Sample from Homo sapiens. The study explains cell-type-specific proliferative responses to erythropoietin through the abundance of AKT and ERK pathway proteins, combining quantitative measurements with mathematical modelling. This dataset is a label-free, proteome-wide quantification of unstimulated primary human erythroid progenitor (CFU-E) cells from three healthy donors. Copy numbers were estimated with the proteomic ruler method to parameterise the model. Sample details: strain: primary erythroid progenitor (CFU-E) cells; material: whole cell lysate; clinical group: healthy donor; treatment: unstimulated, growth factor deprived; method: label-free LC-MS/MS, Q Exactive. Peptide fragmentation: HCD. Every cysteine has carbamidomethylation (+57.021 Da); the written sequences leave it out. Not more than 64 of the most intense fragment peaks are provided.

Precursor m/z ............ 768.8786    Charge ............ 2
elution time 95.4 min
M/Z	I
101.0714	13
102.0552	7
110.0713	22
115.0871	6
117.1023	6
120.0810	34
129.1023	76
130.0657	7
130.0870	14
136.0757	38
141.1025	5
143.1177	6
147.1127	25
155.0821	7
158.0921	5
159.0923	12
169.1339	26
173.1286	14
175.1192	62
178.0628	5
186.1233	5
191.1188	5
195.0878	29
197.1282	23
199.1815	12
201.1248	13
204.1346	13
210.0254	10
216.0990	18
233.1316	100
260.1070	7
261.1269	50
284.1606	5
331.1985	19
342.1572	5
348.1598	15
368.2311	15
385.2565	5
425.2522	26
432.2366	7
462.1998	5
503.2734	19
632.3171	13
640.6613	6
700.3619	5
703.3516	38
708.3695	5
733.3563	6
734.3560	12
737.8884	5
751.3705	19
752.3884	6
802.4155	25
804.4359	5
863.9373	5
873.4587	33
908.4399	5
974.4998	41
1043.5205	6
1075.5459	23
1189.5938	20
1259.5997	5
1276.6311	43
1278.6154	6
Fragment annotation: 233.1316 a2; 175.1192 y1; 261.1269 b2; 1276.6311 y12; 974.4998 y9; 703.3516 y6; 873.4587 y8; 802.4155 y7; 197.1282 b2-64; 1075.5459 y10; 1189.5938 y11; 503.2734 y4; 216.0990 internal NT; 348.1598 b3; 173.1286 internal LS-28; 201.1248 internal LS; 632.3171 y5; 159.0923 imm W; 432.2366 y3; 102.0552 imm E; 1259.5997 y12-17; 284.1606 b3-64; 462.1998 b4; 158.0921 y1-17
Rank 1: M[Oxidation]LSNTTAVAEAWAR
ID confidence: 99%
Molecular formula: C65H105N19O22S | Calculated monoisotopic mass: 1535.7402 Da | Mass error: +1.6 ppm | Matched intensity: 53% | Protein: Tubulin alpha-1C chain (TUBA1C, Q9BQE3) | Protein's organism: Homo sapiens | Order not fixed by the main ion series: M1-L2, W12-A13